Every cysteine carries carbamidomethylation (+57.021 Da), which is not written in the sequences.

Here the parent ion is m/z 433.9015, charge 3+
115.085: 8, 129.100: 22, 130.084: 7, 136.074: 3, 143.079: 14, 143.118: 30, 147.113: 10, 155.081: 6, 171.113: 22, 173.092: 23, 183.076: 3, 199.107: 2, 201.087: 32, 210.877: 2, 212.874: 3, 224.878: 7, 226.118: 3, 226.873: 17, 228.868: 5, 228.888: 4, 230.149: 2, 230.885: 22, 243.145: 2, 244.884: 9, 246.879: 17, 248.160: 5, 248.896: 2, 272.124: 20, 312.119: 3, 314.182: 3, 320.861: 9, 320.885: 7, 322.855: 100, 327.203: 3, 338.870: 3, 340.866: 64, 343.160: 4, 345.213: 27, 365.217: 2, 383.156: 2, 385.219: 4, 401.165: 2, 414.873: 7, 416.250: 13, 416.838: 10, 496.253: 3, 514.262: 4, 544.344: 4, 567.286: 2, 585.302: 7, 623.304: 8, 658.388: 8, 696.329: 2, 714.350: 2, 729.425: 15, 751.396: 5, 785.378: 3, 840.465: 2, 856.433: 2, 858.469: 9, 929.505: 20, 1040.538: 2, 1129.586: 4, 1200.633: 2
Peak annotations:
y1 147.113
y2 248.160
y3 345.213
y4 416.250
y5 544.344
y6 658.388
y7 729.425
y7^2+ 365.217
y8 858.469
y9 929.505
y11 1129.586
b2 171.113
y1-NH3 130.084
y2-H2O 230.149
y3-H2O 327.203
y8-H2O 840.465
y10-H2O 1040.538
a2 143.118
AAE internal 272.124
ANK internal 314.182
AAEA internal 343.160
ANKA internal 385.219
AEAE internal 401.165
Sequence: VAAEAEANKAPTK
Match confidence: 99%
Mods: none | Molecular formula: C55H94N16O20 | Theoretical neutral mass: 1298.6830 Da | Precursor mass error: -0.3 ppm | Neutral mass: 1298.683 Da

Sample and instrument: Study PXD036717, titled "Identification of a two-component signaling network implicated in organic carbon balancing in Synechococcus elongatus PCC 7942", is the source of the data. The sample is from Synechococcus elongatus PCC 7942 = FACHB-805. The study looks for two-component signaling proteins in Synechococcus elongatus PCC 7942 that may sense sugar or energy status, using a strain engineered to export sucrose (CscB-SPS). Proximity labeling with APEX2 fused to RpaA, CikB, ManS or NblS mapped the protein interactors of each factor against the parent strain without the fusion. The runs here are combined search outputs for each bait-versus-control comparison. Sample conditions: strain: PCC 7942; material: cells; genotype: sucrose export strain (CscB-SPS); extract: streptavidin-enriched biotinylated proteins; comparison: ManS-APEX2 bait versus parent strain without fusion. Proteins were cut into peptides with trypsin. The mass spectrometer was Q Exactive. Multiply charged fragments may be listed at their singly charged m/z, since the data were charge-deconvoluted.